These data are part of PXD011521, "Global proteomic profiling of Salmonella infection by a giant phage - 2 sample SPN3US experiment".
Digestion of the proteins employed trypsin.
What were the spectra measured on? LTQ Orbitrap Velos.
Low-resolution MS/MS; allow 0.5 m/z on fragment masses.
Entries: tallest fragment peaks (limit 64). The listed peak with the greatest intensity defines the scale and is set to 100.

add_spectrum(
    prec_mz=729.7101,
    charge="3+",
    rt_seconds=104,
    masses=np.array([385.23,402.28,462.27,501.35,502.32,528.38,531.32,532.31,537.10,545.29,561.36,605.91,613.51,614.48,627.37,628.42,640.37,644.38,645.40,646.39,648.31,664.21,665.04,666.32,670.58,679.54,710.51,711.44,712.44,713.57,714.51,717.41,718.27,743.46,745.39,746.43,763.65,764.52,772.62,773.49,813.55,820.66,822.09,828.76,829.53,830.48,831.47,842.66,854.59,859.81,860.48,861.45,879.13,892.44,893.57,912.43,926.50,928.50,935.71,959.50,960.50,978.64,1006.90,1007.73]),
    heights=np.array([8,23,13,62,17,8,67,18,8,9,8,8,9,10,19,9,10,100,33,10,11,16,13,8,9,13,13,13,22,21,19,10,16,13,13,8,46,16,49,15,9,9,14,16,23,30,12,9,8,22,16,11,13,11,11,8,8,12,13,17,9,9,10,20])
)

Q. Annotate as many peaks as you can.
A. {"y(5) or b(6)": 644.38, "y(4)": 531.32, "y(14)^2 or b(15)^2": 772.62, "b(15)-H2O^2 or y(14)-H2O^2": 763.65, "y(7)": 830.48, "y(3)": 402.28, "b(6)-NH3 or y(5)-NH3": 627.37, "y(4) 13C": 532.31, "y(8)": 959.50, "b(8)": 860.48, "y(15)^2": 822.09, "y(16)^2": 879.13, "y(6)": 743.46, "b(13)^2": 679.54, "y(17)^2": 935.71, "b(7)": 745.39, "y(7) 13C": 831.47, "b(8) 13C": 861.45, "a(7)": 717.41, "b(5)": 545.29, "y(8) 13C": 960.50, "b(7) 13C": 746.43, "y(17)-H2O^2": 926.50, "y(3)-NH3": 385.23, "y(9)^2": 537.10}

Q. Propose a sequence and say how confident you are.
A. GLM(+15.99)LNVTDPASIESVLENIR (confidence 99%)